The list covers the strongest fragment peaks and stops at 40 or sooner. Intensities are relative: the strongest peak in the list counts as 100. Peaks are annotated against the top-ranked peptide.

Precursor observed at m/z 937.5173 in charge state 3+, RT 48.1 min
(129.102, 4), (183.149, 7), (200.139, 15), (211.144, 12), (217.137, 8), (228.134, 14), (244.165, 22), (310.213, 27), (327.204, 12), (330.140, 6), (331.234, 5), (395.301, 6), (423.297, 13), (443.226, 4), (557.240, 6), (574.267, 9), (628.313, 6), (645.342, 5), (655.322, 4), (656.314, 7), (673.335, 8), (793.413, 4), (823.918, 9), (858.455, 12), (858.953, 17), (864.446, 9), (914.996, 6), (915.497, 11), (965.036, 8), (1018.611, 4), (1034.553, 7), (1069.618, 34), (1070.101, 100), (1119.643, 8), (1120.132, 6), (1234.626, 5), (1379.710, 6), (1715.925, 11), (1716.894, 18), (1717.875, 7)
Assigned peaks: 858.953 -> y(16)^2 M+1 | 200.139 -> y(2)-H2O | 858.455 -> y(16)^2 | 915.497 -> y(17)^2 M+1 | 574.267 -> b(6) | 673.335 -> b(7) | 217.137 -> a(2) | 656.314 -> b(7)-NH3 | 557.240 -> b(6)-NH3 | 914.996 -> y(17)^2 | 645.342 -> a(7) | 331.234 -> y(3) | 655.322 -> b(7)-H2O | 1018.611 -> y(9) | 129.102 -> y(1)-H2O
Candidates, best first:
* MLGSNAVPIVLPIGDEADFRGIVDLAK (tentative)
Precursor neutral mass: 2809.530 Da

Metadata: Species in the dataset: Cellulophaga lytica and Pseudosulfitobacter pseudonitzschiae. Recorded for this sample: material: cells from agar colonies; medium: RMAR agar (1.2% agar). Enzyme: trypsin. Precursors were fragmented using HCD; instrument: Orbitrap Exploris 480.